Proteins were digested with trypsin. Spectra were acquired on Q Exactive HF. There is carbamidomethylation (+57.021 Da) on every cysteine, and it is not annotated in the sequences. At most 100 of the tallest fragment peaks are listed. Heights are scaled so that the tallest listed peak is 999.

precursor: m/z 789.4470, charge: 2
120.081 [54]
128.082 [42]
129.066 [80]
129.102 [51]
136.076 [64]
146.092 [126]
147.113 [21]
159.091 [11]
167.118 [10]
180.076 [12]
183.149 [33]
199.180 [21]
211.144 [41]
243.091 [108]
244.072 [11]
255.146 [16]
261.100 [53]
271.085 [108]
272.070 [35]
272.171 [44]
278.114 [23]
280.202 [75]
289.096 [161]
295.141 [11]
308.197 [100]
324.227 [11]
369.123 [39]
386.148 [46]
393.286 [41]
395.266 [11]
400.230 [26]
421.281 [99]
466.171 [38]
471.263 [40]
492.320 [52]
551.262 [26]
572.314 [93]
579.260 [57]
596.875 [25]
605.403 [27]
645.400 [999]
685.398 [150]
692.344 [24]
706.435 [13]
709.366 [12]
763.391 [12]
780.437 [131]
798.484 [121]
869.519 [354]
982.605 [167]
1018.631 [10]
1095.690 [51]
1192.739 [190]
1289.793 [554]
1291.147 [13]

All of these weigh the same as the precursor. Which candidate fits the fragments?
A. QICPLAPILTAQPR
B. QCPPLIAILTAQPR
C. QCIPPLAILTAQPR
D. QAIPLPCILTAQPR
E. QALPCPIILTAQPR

The answer is B, QCPPLIAILTAQPR. Looking at matched b and y ions, we get 6 for A, 16 for B, 12 for C, 6 for D and 6 for E.

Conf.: 99%
Annotated peaks: 183.149: PL-CO internal | 211.144: PL internal | 255.146: y2-NH3 | 261.100: a2 | 271.085: b2-H2O | 272.070: b2-NH3 | 272.171: y2 | 289.096: b2 | 308.197: PPL internal | 324.227: PLI internal | 369.123: b3-NH3 | 386.148: b3 | 395.266: PLIA internal | 400.230: y3 | 421.281: PPLI internal | 466.171: b4-NH3 | 471.263: y4 | 492.320: PPLIA internal | 572.314: y5 | 579.260: b5-NH3 | 596.875: y11 2+ | 605.403: PPLIAI internal | 645.400: y12 2+ | 685.398: y6 | 692.344: b6-NH3 | 709.366: b6 | 780.437: precursor-H2O 2+ | 798.484: y7 | 869.519: y8 | 982.605: y9 | 1095.690: y10 | 1192.739: y11 | 1289.793: y12